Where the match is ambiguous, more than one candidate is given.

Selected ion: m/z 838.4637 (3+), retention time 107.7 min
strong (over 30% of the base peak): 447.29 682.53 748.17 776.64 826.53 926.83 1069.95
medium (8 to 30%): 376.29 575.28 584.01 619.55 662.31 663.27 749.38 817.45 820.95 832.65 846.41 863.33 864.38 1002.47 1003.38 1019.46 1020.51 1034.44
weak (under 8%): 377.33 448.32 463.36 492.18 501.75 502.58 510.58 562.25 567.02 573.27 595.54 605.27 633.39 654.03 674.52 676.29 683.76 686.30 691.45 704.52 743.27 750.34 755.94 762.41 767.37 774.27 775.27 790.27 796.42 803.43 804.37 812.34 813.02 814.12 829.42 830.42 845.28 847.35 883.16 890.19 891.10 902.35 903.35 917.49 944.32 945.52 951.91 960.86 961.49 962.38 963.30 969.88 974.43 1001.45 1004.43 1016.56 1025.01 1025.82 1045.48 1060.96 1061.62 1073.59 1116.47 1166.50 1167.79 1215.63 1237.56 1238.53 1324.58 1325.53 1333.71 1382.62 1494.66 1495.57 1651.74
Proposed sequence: [TMT6plex]-GQTGLGFLYASGLGVNSSQAK[TMT6plex]
Confidence: 0.99
Formula: C106[13C]8H183N27[15N]2O34
Precursor mass error: +0.1 ppm
Bonds covered: 16 of 20
From protein: Protein sel-1 homolog 1 (Sel1l, Q9Z2G6)
Residues: 253-273
Observed mass: 2512.369 Da
Explained peaks: 376.29 y1, 377.33 y1 isotope, 447.29 y2, 448.32 y2 isotope, 573.27 b4, 575.28 y3, 584.01 b9 2+, 619.55 b10 2+, 662.31 y4, 682.53 b12-H2O 2+, 686.30 b5, 743.27 b6, 748.17 b13 2+, 749.38 y5, 750.34 y5 isotope, 755.94 y13 2+, 776.64 b14 2+, 812.34 y14 2+, 832.65 p-H2O 3+, 846.41 y6-NH3, 847.35 y6-NH3 isotope, 863.33 y6, 864.38 y6 isotope, 926.83 b17 2+, 1001.45 y8-H2O, 1002.47 y8-NH3, 1019.46 y8, 1020.51 y8 isotope, 1034.44 b19 2+, 1069.95 b20 2+, 1166.50 b9, 1237.56 b10, 1238.53 b10 isotope, 1324.58 b11, 1494.66 b13

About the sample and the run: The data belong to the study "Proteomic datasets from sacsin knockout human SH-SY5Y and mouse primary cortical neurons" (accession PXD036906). The sample was obtained from Mus musculus. Protein cleavage by trypsin. The spectra were recorded with CID fragmentation. Fragment tolerance: 0.5 m/z.